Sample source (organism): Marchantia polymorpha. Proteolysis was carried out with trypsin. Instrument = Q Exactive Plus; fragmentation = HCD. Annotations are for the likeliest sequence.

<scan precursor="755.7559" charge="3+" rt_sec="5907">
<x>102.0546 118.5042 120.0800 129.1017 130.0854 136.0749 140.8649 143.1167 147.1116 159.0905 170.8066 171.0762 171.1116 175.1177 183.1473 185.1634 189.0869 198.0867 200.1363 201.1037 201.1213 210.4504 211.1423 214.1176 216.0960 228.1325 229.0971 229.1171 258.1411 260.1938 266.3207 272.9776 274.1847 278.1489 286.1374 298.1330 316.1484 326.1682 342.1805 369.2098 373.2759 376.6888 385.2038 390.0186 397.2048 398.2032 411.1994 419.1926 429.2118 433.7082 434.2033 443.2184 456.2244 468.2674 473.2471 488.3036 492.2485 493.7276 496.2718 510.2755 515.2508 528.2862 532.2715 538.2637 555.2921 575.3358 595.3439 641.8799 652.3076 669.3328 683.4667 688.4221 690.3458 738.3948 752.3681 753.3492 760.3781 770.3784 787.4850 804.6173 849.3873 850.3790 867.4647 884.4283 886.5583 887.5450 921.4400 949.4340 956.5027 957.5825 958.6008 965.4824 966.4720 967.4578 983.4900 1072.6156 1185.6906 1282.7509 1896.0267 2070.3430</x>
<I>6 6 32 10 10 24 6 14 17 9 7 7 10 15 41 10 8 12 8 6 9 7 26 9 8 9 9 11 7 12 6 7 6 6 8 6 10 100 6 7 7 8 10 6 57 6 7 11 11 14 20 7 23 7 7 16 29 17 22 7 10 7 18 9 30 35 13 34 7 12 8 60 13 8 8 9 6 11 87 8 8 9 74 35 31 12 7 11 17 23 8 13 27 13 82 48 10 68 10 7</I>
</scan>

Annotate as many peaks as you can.
326.1682 internal PLD, 787.4850 y_7, 983.4900 b_9, 1282.7509 y_12, 688.4221 y_6, 397.2048 internal PLDA, 1072.6156 y_10, 183.1473 internal PL-CO, 884.4283 b_8, 575.3358 y_5, 641.8799 y_12++, 886.5583 y_8, 555.2921 b_5, 966.4720 b_9-NH3, 211.1423 internal PL, 957.5825 y_9, 456.2244 b_4, 496.2718 internal PLDAV, 147.1116 y_1, 488.3036 y_4, 143.1167 internal AV-CO, 595.3439 internal PLDAVV, 965.4824 b_9-H2O, 669.3328 b_6, 198.0867 internal NT-H2O, 260.1938 y_2, 770.3784 b_7, 229.1171 internal LD, 130.0854 y_1-NH3, 171.1116 internal AV, 316.1484 internal ISD, 1185.6906 y_11, 129.1017 y_1-H2O, 385.2038 internal DAVV, 201.1213 internal IS, 229.0971 b_2, 228.1325 internal LN, 538.2637 b_5-NH3, 753.3492 b_7-NH3, 214.1176 internal NV, 752.3681 b_7-H2O, 216.0960 internal NT, 286.1374 internal DAV, 200.1363 internal LN-CO, 652.3076 b_6-NH3, 373.2759 y_3, 201.1037 a_2, 342.1805 b_3

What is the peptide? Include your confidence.
1. PMLNVNTNVPLDAVVISDILK, 99%

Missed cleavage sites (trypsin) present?
Missed cleavages: none.

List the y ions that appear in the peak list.
y1, y2, y3, y4, y5, y6, y7, y8, y9, y10, y11 and y12.